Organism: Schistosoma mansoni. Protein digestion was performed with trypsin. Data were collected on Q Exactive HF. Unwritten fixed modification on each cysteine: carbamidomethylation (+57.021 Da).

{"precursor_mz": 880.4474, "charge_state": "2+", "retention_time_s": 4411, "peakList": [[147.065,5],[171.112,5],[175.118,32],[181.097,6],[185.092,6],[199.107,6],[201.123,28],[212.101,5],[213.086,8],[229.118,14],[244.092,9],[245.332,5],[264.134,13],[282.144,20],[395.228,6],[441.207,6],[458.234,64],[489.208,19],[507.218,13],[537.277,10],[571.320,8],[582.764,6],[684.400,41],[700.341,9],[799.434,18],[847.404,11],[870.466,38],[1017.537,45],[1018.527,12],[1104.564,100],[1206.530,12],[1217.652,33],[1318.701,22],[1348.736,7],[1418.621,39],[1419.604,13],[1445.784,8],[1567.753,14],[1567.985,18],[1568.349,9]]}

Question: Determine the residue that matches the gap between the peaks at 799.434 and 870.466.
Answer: The spacing comes out at 71.032. That corresponds to alanine (A), residue mass 71.037.

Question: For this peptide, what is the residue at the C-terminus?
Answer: Arginine, i.e. R.

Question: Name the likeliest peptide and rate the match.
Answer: ENPTTLSFADLLPADR
Confidence in the match: very high, 99%
Next best: none in contention

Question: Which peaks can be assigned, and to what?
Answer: int PT-CO 171.112, y1 175.118, int PT-H2O 181.097, int PT 199.107, int LS 201.123, int NP 212.101, int DL 229.118, b2 244.092, y4-NH3 441.207, y4 458.234, y5 571.320, y6 684.400, y7 799.434, y8 870.466, y9 1017.537, y10 1104.564, y11 1217.652, y12 1318.701, b15-H2O 1567.753

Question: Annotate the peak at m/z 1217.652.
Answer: The ion y11 gives the peak at m/z 1217.652; it corresponds to the last 11 residues (LSFADLLPADR), charge 1+.